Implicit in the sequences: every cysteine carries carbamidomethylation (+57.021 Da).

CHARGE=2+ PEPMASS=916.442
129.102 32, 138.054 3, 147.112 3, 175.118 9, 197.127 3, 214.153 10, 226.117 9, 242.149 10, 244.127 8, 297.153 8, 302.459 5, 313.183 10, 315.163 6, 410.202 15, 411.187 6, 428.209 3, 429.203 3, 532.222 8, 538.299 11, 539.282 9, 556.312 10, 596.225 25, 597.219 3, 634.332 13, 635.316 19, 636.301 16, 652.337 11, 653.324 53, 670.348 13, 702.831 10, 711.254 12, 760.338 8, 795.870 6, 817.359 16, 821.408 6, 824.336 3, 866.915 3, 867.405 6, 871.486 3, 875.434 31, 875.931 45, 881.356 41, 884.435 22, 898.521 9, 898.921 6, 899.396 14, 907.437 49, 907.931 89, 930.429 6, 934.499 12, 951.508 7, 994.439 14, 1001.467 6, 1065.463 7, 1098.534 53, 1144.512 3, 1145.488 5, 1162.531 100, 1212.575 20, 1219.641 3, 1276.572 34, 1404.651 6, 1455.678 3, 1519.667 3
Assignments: {"y1 +R": 175.118, "y4 +CM(+15.99)N": 596.225, "y5 +D": 711.254, "y6 +I": 824.336, "y7 +G": 881.356, "y8 +L": 994.439, "y9 +A": 1065.463, "y10 +P": 1162.531, "y11 +N": 1276.572, "y12 +K": 1404.651, "y12(2+)": 702.831, "y13 +D": 1519.667, "y13(2+)": 760.338, "y14(2+) +A": 795.870, "b2 +QL": 242.149, "b3 +A": 313.183, "b4 +D": 428.209, "b5 +K": 556.312, "b6 +N": 670.348, "b9 +PAL": 951.508, "y7-CH4SO": 817.359, "y10-CH4SO": 1098.534, "y10-H2O": 1144.512, "y10-NH3": 1145.488, "y11-CH4SO": 1212.575, "b4-H2O": 410.202, "b4-NH3": 411.187, "b5-H2O": 538.299, "b5-NH3": 539.282, "b6-H2O": 652.337, "b6-NH3": 653.324, "b8-NH3": 821.408, "b9-NH3": 934.499, "b12-NH3": 1219.641, "a2": 214.153, "precursor-CH4SO(2+)": 884.435, "precursor-H2O(2+)": 907.437, "precursor-NH3(2+)": 907.931, "int DK": 244.127, "int ADK": 315.163}
Candidate peptides:
* QLADKNPALGIDCM(+15.99)NR, secure, 99%
Modified residues: oxidation on M14 | Monoisotopic mass: 1830.8717 Da | Bond coverage: 12 of 15 | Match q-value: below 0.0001 | Taxon: Nasonia vitripennis | Stretches of unproven order: Q1-L2, C13-N15

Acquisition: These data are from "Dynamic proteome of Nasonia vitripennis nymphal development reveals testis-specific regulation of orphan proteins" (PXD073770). Sample species: Nasonia vitripennis. The proteins had been digested by trypsin. Which instrument? Q Exactive HF.